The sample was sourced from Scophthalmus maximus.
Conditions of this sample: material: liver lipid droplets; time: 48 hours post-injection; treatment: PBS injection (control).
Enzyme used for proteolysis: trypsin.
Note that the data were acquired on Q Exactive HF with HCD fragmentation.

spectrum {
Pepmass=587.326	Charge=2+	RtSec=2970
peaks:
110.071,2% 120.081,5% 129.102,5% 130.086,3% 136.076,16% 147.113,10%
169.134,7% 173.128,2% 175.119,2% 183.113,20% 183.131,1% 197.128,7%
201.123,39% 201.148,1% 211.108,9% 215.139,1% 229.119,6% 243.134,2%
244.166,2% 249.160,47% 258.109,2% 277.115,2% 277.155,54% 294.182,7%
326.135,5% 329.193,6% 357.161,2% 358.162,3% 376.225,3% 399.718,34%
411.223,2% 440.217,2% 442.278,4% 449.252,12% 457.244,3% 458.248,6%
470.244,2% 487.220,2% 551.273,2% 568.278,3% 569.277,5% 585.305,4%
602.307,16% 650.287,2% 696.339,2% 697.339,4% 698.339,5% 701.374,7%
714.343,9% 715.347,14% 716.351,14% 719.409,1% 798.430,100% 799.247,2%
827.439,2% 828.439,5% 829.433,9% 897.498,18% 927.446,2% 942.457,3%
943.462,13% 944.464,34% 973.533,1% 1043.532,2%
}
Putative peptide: YIVPVC(+57.02)LPGR (prob. 99%)
Mods: carbamidomethylation on C6
Chemical formula: C54H88N14O13S
Calculated mass: 1172.6376 Da
Share of listed intensity explained: 55%
Protein match: Vitamin K-dependent protein C (proca, A0A8D3D1Q5)
Residues: 297-306
Protein's organism: Scophthalmus maximus
Assigned peaks: 175.119 [y1], 329.193 [y3], 442.278 [y4], 602.307 [y5], 701.374 [y6], 798.430 [y7], 399.718 [y7++], 897.498 [y8], 449.252 [y8++], 277.155 [b2], 376.225 [b3], 249.160 [a2], 169.134 [int. VP-CO], 197.128 [int. VP], 357.161 [int. PVC(+57.02)], 470.244 [int. PVC(+57.02)L], 136.076 [Y immonium]
Further peaks fit a co-eluting peptide: EVDLEQYFK (2+), giving 147.113 [y1], 229.119 [b2], 294.182 [y2], 457.244 [y3], 585.305 [y4], 714.343 [y5], 942.457 [y7]